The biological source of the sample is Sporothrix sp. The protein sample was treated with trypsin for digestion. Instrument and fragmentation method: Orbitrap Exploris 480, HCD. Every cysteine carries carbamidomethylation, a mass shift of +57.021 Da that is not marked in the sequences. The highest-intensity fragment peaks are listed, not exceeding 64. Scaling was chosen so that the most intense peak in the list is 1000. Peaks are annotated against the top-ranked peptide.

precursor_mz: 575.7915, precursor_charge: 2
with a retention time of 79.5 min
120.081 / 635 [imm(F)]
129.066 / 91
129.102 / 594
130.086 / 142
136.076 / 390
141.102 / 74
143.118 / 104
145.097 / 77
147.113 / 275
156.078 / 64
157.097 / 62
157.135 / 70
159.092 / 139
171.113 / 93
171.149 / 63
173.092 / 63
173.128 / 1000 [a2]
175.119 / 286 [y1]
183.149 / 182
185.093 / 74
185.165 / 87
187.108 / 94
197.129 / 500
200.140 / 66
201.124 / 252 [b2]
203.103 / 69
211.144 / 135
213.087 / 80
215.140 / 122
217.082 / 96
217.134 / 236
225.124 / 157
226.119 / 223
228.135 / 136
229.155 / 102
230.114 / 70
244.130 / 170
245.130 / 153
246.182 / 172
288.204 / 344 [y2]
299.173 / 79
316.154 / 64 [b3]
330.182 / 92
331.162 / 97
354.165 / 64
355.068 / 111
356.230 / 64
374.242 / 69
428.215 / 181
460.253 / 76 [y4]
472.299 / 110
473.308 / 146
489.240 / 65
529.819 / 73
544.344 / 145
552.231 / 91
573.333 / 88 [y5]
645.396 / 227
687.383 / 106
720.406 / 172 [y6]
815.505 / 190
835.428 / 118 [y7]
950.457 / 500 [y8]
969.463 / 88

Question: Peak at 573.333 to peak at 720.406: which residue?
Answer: Observed difference: 147.073. Matching residue: phenylalanine (F). Residue mass: 147.068.

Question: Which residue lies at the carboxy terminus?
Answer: Arginine, R.

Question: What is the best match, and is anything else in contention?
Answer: TVDDFLGDLR, firm